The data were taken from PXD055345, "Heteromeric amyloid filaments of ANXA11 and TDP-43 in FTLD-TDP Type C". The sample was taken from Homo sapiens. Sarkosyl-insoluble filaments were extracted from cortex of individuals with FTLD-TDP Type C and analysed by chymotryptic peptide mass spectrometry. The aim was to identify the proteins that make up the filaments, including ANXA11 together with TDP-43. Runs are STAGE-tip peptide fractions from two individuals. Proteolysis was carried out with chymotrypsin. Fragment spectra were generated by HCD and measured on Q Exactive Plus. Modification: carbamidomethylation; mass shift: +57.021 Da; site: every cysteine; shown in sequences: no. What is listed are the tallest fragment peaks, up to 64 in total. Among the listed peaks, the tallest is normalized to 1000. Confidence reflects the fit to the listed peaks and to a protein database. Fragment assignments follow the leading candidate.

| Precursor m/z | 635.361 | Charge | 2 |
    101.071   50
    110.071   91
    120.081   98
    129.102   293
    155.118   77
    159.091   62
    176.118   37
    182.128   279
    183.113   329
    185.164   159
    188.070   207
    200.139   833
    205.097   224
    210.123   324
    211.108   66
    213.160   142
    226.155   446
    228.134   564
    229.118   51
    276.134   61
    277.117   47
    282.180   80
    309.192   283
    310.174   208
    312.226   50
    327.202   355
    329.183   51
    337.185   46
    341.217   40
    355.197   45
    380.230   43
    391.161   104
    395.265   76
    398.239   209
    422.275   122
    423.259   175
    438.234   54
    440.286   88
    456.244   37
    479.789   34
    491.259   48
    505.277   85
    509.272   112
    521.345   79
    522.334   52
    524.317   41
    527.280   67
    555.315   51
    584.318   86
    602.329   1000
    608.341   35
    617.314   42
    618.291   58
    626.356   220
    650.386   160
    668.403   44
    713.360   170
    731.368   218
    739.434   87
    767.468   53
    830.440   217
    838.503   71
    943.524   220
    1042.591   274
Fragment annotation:
y5 602.329
a2 200.139
b2 228.134
internal PK 226.155
b3 327.202
b2-H2O 210.123
b3-H2O 309.192
y9 1042.591
y1 205.097
y8 943.524
parent-H2O++ 626.356
y6 731.368
y7 830.440
internal PKTA 398.239
b3-NH3 310.174
b4-NH3 423.259
y6-H2O 713.360
b6-H2O 650.386
internal VL-CO 185.164
internal VL 213.160
b4-H2O 422.275
b4 440.286
y5-H2O 584.318
y4 505.277
b5-H2O 521.345
b2-NH3 211.108
imm. W 159.091
y2 276.134
internal VE 229.118
a1 101.071
internal VVL 312.226
internal EPK-H2O 337.185
internal EPK 355.197
b6 668.403
b10-H2O++ 524.317
internal EPKT 456.244
Best match: QVVLVEPKTAW - 99%
Formula: C60H96N14O16 | Intensity explained: 74% | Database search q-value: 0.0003 | From protein: 2',3'-cyclic-nucleotide 3'-phosphodiesterase (CNP, P09543) | Species: Homo sapiens